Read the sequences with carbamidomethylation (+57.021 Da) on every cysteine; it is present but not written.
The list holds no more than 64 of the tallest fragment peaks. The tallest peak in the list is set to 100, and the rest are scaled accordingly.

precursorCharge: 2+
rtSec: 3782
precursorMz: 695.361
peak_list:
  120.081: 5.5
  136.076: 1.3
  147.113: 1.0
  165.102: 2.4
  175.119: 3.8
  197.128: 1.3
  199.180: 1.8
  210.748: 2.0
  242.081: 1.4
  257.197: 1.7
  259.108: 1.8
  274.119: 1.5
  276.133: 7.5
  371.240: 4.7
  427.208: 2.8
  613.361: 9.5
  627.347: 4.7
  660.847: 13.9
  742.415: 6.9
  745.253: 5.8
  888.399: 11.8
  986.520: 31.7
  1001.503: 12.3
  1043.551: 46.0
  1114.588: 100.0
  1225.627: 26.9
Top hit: FQAGPFEIEPVR, probability 99%
Elemental formula: C65H96N16O18
Calculated mass: 1388.7089 Da
Backbone bonds with an ion: 7 of 11
Organism: Chlamydomonas reinhardtii
Measured neutral mass: 1388.707 Da
Stretches of unproven order: F1-Q2, P5-F6, I8-E9, P10-V11
Assignments: y10 (1114.59); y9 (1043.55); y8 (986.52); y11-NH3 (1225.63); y5 (613.36); b2 (276.13); y6 (742.42); F immonium (120.08); y3 (371.24); y1 (175.12); b2-NH3 (259.11); PV internal (197.13)

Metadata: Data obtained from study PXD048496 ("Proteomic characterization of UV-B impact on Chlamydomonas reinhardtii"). Sample: Chlamydomonas reinhardtii. The sample: material: cells, membrane-enriched pellet; treatment: UV-B; time: 16 h; medium: High Salt Medium. Proteins were subjected to digestion with trypsin. These spectra were measured on Q Exactive HF.